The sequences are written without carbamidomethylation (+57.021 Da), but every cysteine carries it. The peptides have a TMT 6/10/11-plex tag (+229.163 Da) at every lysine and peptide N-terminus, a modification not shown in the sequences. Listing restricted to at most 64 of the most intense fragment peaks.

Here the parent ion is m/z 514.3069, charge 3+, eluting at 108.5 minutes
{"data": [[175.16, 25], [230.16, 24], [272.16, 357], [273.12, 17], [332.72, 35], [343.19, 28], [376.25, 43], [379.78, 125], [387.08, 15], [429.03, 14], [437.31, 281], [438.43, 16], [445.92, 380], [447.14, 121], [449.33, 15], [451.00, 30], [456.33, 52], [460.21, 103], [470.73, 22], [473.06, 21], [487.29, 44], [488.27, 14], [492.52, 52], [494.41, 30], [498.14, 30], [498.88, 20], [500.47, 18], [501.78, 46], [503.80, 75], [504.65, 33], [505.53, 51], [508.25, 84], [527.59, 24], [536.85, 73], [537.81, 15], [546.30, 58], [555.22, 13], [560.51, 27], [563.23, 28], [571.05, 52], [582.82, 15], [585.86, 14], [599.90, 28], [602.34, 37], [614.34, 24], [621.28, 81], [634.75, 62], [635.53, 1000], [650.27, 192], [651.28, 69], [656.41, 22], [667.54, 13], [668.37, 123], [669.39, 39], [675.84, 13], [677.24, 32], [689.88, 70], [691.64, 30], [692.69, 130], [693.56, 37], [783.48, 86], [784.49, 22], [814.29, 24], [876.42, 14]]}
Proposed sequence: LLPDDKEPR, confident, 99%
Error: -2.4 ppm
Bonds covered: 7 of 8
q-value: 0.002
Precursor neutral mass: 1539.899 Da
Peak identities:
  635.53 b7++
  272.16 y2
  437.31 y5++
  650.27 b4-H2O
  379.78 y4++
  668.37 b4
  783.48 b5
  508.25 p-H2O+++
  651.28 b4-H2O iso1
  456.33 b2
  571.05 b6++
  669.39 b4 iso1
  343.19 b1
  599.90 y8++
  175.16 y1
  784.49 b5 iso1

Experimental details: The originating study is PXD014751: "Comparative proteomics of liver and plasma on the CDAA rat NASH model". Organism of origin: Rattus norvegicus. The sample: strain: Han Wistar (RjHan:WI); time: 12 weeks on diet; diet: CDAA and CSAA animals mixed in one TMT plex. Proteolysis was carried out with trypsin. Acquisition: CID on Orbitrap Fusion Lumos. Expect fragment mass errors of up to 0.5 m/z.